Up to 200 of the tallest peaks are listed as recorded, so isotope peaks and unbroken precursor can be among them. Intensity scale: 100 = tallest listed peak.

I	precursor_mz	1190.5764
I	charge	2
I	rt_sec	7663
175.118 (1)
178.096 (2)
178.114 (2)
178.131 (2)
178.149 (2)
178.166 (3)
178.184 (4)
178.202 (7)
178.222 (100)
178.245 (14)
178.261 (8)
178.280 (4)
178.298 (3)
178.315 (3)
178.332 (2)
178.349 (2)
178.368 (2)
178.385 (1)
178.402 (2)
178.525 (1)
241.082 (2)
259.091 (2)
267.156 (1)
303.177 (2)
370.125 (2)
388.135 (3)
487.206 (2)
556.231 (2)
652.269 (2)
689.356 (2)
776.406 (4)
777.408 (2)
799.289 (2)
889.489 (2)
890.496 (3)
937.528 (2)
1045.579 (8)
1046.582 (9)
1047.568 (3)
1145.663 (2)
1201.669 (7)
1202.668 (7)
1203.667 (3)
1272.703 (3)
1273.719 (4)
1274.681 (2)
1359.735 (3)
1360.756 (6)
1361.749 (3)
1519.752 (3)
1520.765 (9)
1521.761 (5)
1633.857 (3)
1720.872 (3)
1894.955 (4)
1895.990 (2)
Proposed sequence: EEEVSSSLC(cam)SAGVGVISC(cam)IIQR
Certainty: 0.99
Other possibilities: nothing close
Molecular formula: C97H166N28O37S2
Theoretical neutral mass: 2379.1410 Da
Mass error: -1.2 ppm
Intensity explained: 24%
Peak annotations:
- 175.12: y1+
- 241.08: b2-H2O+
- 259.09: b2+
- 303.18: y2+
- 370.13: b3-H2O+
- 388.14: b3+
- 487.21: b4+
- 776.41: y6+
- 777.41: y6+ isotope
- 889.49: y7+
- 890.50: y7+ isotope
- 1045.58: y9+
- 1046.58: y9+ isotope
- 1201.67: y11+
- 1202.67: y11+ isotope
- 1203.67: y11+ 2nd isotope
- 1272.70: y12+
- 1359.74: y13+
- 1519.75: y14+

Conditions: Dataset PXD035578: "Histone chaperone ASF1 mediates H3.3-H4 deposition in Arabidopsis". The sample analysed here came from Arabidopsis thaliana. Sample details: strain: Col-0; method: IP-MS, 140 min gradient, Orbitrap. The proteins were cleaved with trypsin. Fragment ions were generated by HCD.